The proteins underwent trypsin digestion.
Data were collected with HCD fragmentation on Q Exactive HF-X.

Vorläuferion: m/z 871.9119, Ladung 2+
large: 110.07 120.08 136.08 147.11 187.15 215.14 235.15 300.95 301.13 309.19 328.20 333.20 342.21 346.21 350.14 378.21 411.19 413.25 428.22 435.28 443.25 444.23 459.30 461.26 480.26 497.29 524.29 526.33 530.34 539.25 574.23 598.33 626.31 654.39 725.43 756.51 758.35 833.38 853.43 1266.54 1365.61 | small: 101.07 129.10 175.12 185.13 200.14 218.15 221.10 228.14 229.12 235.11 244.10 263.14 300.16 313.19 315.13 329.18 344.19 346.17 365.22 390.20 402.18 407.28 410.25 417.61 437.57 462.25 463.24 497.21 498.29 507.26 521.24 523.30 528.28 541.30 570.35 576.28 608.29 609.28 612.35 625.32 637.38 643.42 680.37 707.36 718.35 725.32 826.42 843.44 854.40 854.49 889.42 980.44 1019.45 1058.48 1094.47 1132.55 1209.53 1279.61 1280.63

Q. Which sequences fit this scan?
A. {"TLYVGDNFDNDVDGAK": "secure"}

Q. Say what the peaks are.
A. 120.08 = imm F; 129.10 = y1-H2O; 136.08 = imm Y; 147.11 = y1; 187.15 = a2; 200.14 = y2-H2O; 215.14 = b2; 218.15 = y2; 378.21 = b3; 390.20 = y4; 718.35 = y7; 833.38 = y8; 980.44 = y9; 1209.53 = y11; 1266.54 = y12; 1365.61 = y13

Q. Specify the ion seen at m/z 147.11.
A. The peak at m/z 147.11 belongs to y1, i.e. the last residue (K), charge 1+.